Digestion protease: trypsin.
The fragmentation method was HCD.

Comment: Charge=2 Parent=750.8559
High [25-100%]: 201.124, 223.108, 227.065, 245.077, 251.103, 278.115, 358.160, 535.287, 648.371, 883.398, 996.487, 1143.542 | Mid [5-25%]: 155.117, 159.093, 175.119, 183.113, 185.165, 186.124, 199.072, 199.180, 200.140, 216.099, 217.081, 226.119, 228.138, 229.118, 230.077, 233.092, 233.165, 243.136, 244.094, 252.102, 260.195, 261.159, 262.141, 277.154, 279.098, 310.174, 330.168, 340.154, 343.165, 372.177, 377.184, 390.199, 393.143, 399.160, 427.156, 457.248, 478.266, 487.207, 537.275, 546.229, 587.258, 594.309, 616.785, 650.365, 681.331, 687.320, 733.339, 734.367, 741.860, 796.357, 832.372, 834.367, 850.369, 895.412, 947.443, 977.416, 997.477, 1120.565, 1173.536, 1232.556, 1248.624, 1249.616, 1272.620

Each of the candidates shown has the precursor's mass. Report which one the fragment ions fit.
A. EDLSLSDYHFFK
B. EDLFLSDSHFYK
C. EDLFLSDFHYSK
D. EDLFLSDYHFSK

Answer: B

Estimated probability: 0.99
Identified fragments: 310.174 y2; 457.248 y3; 594.309 y4; 681.331 y5; 796.357 y6; 883.398 y7; 996.487 y8; 1143.542 y9; 245.077 b2; 358.160 b3; 227.065 b2-18; 340.154 b3-18; 1173.536 b10-18; 587.258 b10-18^2; 217.081 a2; 330.168 a3; 741.860 prec-18^2; 427.156 internal SDSH